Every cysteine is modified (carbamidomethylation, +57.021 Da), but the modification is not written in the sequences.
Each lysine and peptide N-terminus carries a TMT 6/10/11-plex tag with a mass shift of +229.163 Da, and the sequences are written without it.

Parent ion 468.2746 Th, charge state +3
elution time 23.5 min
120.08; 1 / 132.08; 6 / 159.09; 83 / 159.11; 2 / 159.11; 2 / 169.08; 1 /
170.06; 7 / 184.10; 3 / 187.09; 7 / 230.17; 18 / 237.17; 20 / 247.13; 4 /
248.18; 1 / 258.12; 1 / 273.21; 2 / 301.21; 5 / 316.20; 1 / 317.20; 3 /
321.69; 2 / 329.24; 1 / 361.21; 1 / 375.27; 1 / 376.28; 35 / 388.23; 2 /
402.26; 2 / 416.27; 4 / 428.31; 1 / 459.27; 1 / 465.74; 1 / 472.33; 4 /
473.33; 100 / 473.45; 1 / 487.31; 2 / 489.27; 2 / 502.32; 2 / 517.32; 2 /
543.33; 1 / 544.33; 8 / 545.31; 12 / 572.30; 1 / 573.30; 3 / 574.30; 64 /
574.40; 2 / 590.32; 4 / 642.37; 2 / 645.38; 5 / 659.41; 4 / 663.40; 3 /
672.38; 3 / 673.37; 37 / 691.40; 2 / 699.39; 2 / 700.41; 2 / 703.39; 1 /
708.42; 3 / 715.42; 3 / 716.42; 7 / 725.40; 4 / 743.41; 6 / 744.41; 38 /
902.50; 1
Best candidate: ATGDVAWPK (prob. 99%)
Monoisotopic mass: 1401.8022 Da
Share of listed intensity explained: 77%
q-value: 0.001
Taxon: Arabidopsis thaliana
Annotation: 473.33 y2; 159.09 imm(W); 574.30 b4; 744.41 b6; 673.37 b5; 376.28 y1; 237.17 y2++; 230.17 whole tag; 716.42 a6; 645.38 a5; 301.21 b1; 659.41 y3; 402.26 b2; 321.69 y3-NH3++; 273.21 a1; 258.12 int. AW

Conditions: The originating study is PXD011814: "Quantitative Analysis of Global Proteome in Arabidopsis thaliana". The sample under study is from Arabidopsis thaliana. Protease used: trypsin. Mass spectrometer Q Exactive, fragmentation HCD.